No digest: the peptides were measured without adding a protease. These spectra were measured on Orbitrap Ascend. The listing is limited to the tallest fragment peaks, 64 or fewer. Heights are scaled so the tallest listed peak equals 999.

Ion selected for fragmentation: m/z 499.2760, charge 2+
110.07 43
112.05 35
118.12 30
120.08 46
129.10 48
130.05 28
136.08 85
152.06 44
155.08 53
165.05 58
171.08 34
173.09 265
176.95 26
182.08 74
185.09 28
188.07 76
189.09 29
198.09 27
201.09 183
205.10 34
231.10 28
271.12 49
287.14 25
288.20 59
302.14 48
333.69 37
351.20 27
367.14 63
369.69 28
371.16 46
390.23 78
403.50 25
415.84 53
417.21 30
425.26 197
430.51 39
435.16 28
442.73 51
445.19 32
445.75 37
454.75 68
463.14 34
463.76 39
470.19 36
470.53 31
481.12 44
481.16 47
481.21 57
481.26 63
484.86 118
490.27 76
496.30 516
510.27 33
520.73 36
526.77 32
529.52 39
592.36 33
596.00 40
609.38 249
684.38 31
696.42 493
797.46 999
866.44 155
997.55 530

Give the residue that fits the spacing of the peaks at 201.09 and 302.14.
A difference of 101.05 is observed; it matches threonine (T), residue mass 101.05.

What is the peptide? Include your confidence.
AETSLAHRL 99%

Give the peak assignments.
| m/z | ion |
|---|---|
| 288.20 | y2 |
| 425.26 | y3 |
| 496.30 | y4 |
| 609.38 | y5 |
| 696.42 | y6 |
| 797.46 | y7 |
| 463.76 | y8^2 |
| 201.09 | b2 |
| 302.14 | b3 |
| 866.44 | b8 |
| 592.36 | y5-17 |
| 390.23 | y7-18^2 |
| 454.75 | y8-18^2 |
| 371.16 | b4-18 |
| 173.09 | a2 |
| 490.27 | prec-18^2 |
| 997.55 | prec |
| 171.08 | int(TS-18) |
| 189.09 | int(TS) |
| 231.10 | int(ET) |
| 110.07 | imm. H |

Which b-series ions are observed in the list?
b2, b3 and b8.

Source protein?
Histone deacetylase 4 (HDAC4, P56524), residues 325 to 333.